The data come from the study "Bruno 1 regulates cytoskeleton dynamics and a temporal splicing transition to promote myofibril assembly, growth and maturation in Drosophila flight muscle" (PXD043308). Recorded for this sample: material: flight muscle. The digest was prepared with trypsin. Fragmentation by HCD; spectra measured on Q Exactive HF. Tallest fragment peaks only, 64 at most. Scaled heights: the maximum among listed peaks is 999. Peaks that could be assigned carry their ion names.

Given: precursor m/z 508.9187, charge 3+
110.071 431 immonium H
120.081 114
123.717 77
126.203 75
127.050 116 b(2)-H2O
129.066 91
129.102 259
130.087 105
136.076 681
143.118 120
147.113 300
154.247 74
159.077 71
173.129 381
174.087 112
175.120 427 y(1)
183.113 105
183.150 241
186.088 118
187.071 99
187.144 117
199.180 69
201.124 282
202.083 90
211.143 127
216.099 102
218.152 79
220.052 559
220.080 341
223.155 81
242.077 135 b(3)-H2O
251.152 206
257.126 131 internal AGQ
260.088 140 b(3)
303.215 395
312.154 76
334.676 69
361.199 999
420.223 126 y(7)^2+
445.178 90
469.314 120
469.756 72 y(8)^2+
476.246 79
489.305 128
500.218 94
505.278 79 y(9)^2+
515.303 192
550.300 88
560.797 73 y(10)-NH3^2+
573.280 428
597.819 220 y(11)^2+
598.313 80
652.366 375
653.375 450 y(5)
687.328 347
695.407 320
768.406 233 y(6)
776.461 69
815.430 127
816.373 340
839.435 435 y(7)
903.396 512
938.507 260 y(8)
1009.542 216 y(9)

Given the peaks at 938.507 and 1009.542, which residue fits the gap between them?
Taking the difference yields 71.035, in agreement with alanine (A), residue mass 71.037.

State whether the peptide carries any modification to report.
No reportable modification.

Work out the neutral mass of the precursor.
Applying (m/z − 1.00728) × 3 yields 1523.734 Da.

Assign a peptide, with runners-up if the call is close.
GSDAGQAVADHELVR - very high, 99%

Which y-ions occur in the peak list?
y1, y5, y6, y7, y8, y9 and y11.

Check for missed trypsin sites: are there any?
No, none.

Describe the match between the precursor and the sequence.
The error is +0.9 ppm, given a calculated m/z of 508.9182.